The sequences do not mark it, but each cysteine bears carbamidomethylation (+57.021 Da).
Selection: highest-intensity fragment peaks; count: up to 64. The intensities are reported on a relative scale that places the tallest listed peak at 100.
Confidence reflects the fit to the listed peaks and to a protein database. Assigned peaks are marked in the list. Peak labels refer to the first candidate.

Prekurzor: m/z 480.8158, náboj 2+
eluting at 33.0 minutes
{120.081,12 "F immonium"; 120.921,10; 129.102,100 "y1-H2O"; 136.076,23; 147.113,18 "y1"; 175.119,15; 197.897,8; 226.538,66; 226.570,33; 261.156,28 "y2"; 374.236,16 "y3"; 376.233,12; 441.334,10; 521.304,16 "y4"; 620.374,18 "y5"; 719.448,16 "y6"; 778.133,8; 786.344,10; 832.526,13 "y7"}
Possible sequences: {"KLVVFINK": "99%"}
Modifications: none | Monoisotopic mass: 959.6168 Da | Backbone bonds with an ion: 7 of 7 | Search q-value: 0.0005 | From protein: Elongation factor Tu (FOMPIDRAFT_1022100, S8G0Q5) | Residues: 191-198 | Precursor neutral mass: 959.617 Da

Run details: Taxon: Fomitopsis pinicola. The proteins had been digested by trypsin. Mass spectrometer: Orbitrap Exploris 480.